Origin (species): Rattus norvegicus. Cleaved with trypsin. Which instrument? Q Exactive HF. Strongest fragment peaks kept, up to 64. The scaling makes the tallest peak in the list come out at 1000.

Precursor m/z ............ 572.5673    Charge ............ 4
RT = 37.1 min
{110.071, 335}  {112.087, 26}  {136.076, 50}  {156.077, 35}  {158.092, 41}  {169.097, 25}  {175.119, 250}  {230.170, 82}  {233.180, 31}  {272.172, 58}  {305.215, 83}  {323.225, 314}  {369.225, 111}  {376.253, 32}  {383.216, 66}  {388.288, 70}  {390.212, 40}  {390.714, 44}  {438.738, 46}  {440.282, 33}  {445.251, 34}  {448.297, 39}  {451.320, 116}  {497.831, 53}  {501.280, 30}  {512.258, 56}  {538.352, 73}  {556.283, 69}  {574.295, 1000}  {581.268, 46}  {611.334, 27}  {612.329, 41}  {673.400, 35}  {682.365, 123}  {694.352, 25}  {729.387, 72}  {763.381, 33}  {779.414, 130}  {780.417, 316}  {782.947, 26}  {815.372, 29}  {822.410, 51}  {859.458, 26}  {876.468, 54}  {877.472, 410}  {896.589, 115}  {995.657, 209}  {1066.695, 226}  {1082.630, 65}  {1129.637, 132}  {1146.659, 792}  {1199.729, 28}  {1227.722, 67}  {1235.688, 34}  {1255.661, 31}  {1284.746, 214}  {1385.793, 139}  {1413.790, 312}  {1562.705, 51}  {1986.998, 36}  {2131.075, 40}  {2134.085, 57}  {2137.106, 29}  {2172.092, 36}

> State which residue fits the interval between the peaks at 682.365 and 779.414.
Measured gap 97.049 versus residue mass 97.053: a match to proline (P).

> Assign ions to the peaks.
- y1, 175.119
- y3, 383.216
- y4, 512.258
- y6, 682.365
- y7, 779.414
- y7 2+, 390.212
- y8, 876.468
- y8 2+, 438.738
- b3 2+, 448.297
- b4 2+, 497.831
- y1-NH3, 158.092
- imm. H, 110.071
- imm. R-NH3, 112.087
- whole tag, 305.215

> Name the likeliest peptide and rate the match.
[TMTpro]-K[TMTpro]GTVAC[Carbamidomethyl]GEPPAVEHAR (0.99)

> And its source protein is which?
Aggrecan core protein (Acan, P07897), residues 2036 to 2051; the same sequence is also encoded elsewhere (other genes: 1).

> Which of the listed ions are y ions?
y1, y3, y4, y6, y7 and y8.

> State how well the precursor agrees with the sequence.
The deviation from the calculated m/z of 572.5673 is 0.0 ppm.

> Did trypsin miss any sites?
No cut occurred after K1, so the count is 1.